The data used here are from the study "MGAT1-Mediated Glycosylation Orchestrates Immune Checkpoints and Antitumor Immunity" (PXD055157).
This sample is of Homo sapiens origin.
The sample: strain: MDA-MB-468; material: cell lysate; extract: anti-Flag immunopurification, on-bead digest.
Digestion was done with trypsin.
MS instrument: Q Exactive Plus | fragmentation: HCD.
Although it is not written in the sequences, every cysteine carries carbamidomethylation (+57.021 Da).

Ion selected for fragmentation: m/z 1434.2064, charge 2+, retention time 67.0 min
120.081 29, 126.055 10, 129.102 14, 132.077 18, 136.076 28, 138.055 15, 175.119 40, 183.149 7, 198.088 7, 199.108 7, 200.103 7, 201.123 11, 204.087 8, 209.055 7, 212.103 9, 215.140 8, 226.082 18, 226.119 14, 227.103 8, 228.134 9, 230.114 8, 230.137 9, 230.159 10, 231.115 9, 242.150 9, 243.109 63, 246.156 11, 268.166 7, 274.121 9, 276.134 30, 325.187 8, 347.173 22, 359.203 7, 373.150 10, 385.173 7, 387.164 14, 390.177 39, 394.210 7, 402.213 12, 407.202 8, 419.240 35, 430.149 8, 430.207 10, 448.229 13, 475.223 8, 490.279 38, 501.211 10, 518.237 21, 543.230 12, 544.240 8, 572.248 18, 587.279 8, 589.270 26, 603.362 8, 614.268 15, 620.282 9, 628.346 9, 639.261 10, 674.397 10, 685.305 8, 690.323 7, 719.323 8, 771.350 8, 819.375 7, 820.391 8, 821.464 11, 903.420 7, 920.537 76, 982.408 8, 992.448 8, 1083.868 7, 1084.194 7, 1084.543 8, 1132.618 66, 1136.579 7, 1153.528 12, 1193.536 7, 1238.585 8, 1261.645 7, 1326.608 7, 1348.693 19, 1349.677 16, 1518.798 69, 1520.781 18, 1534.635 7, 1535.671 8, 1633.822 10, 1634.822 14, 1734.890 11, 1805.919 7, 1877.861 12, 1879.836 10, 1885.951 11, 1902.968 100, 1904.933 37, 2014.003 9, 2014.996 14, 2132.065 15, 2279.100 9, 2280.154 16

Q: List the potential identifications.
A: NQFQAFTQPATDGLSEPDVFAIAPFR
Confidence: firm, 99%

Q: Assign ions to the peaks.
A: 1902.968 -> y18, 920.537 -> y8, 1518.798 -> y14, 1132.618 -> y10, 243.109 -> b2, 175.119 -> y1, 390.177 -> b3, 490.279 -> y4, 419.240 -> y3, 276.134 -> int(QF), 120.081 -> immonium F, 589.270 -> b5, 347.173 -> int(FQA), 518.237 -> b4, 1348.693 -> y12, 572.248 -> b5-NH3, 226.082 -> b2-NH3, 2132.065 -> y20, 226.119 -> int(QP), 1634.822 -> y15 M+1, 2014.996 -> y19-NH3 M+1, 402.213 -> y3-NH3, 821.464 -> y7, 1885.951 -> y18-NH3, 201.123 -> int(LS), 674.397 -> y6, 1633.822 -> y15, 373.150 -> b3-NH3, 501.211 -> b4-NH3, 212.103 -> int(TQ-H2O), 2014.003 -> y19-NH3, 230.114 -> int(TQ), 719.323 -> b6-NH3, 227.103 -> int(EP), 603.362 -> y5, 200.103 -> int(QA), 199.108 -> int(EP-CO), 385.173 -> int(PATD), 1805.919 -> y17, 819.375 -> b7-H2O

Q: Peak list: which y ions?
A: y1, y3, y4, y5, y6, y7, y8, y10, y12, y14, y15, y17, y18 and y20.

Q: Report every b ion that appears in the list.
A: b2, b3, b4 and b5.